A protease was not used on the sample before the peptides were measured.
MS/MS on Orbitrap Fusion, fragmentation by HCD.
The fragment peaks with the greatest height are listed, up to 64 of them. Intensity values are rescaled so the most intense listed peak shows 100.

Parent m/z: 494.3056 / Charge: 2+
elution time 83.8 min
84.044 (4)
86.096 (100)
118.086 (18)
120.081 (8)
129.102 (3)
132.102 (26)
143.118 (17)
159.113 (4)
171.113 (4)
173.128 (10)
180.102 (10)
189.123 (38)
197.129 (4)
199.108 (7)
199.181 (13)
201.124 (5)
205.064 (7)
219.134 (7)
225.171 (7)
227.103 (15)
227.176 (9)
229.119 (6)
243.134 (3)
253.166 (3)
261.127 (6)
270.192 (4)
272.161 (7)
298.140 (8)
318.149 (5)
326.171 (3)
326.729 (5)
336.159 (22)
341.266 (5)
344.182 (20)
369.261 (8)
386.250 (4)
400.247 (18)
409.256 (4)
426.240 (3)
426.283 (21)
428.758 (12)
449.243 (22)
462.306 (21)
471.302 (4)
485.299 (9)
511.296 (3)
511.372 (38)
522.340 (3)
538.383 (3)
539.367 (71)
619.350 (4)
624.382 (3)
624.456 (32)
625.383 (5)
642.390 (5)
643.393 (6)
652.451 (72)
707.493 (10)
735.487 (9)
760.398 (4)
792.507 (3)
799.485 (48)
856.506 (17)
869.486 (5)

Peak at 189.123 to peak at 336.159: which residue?
Gap 147.036: methionine (M) with oxidation, residue mass 147.035.

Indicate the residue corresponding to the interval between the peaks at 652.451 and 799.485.
With a residue mass of 147.035, methionine (M) with oxidation matches the gap of 147.034.

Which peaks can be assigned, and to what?
y1 +L at 132.102 | y2 +G at 189.123 | y3 +M[Oxidation] at 336.159 | y4 +L at 449.243 | y6 +GI at 619.350 | b2 +RL at 270.192 | b3 +V at 369.261 | b4 +G at 426.283 | b5 +I at 539.367 | b6 +L at 652.451 | b6²⁺ at 326.729 | b7 +M[Oxidation] at 799.485 | b7²⁺ at 400.247 | b8 +G at 856.506 | b8²⁺ at 428.758 | y2-H2O at 171.113 | y3-CH4SO at 272.161 | y3-H2O at 318.149 | b2-NH3 at 253.166 | b4-NH3 at 409.256 | b5-NH3 at 522.340 | b7-CH4SO at 735.487 | b8-CH4SO at 792.507 | a3 at 341.266 | a5 at 511.372 | a6 at 624.456 | prec-CH4SO²⁺ at 462.306 | prec-H2O²⁺ at 485.299 | internal IL-CO at 199.181 | internal M[Oxidation]G at 205.064 | internal IL at 227.176 | internal LM[Oxidation] at 261.127 | Imm-L/I at 86.096

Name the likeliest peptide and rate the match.
RLVGILM[Oxidation]GL
Confidence in the match: confident
Lower-ranked matches: none close

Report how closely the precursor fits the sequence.
The calculated m/z equals 494.3046; accordingly, the error equals +2.0 ppm.

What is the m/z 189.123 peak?
At m/z 189.123 the ion is y2, which denotes the last 2 residues (GL), charge 1+.

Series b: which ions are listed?
b2, b3, b4, b5, b6, b7 and b8.

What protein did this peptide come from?
Probable E3 ubiquitin-protein ligase HECTD2 (HECTD2, Q5U5R9), residues 503 to 511.